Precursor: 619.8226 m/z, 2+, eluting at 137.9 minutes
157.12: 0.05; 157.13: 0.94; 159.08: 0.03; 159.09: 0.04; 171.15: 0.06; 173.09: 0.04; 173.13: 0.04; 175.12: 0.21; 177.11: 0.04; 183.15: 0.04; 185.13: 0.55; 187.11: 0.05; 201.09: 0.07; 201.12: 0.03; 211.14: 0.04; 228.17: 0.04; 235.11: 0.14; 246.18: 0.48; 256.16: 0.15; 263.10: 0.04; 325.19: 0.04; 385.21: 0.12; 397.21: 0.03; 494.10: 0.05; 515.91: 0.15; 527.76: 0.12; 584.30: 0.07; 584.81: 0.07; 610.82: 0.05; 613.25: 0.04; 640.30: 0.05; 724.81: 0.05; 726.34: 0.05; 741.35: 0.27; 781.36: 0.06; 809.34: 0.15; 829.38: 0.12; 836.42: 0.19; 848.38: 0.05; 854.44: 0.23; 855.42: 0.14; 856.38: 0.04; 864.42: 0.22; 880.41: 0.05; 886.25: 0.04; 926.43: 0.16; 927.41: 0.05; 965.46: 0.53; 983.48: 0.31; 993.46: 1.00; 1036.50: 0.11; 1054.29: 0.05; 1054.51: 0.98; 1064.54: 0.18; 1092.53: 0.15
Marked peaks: y2 246.18; y3 397.21; y5 640.30; y6 741.35; y7 854.44; y8 983.48; y9 1054.51; y9++ 527.76; y10++ 584.30; b2 185.13; b3 256.16; b4 385.21; b9 993.46; b10 1092.53; y7-H2O 836.42; y8-H2O 965.46; y9-H2O 1036.50; a2 157.13; a3 228.17; a10 1064.54; prec-H2O++ 610.82; internal-TG 159.08; internal-AE-CO 173.09; internal-AE 201.09; Imm-W 159.09; y10++ isotope 584.81
Match: ALAELTGWEVK + a sodium ion in place of a proton (+21.982 Da) (site open) - 0.90
From protein: Succinate--CoA ligase [ADP-forming] subunit alpha (sucD, Q51567)
Taxon: Pseudomonas aeruginosa
Observed mass: 1237.631 Da

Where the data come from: This one is from Pseudomonas aeruginosa PAO1. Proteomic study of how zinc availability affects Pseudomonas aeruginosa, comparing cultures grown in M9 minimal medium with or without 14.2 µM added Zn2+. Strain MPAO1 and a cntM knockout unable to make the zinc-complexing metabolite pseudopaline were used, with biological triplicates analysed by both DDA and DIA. Recorded for this sample: material: cells; medium: M9 minimal medium; time: 16 h (mid-log phase). Proteolytic enzyme: trypsin. Instrument | Q Exactive.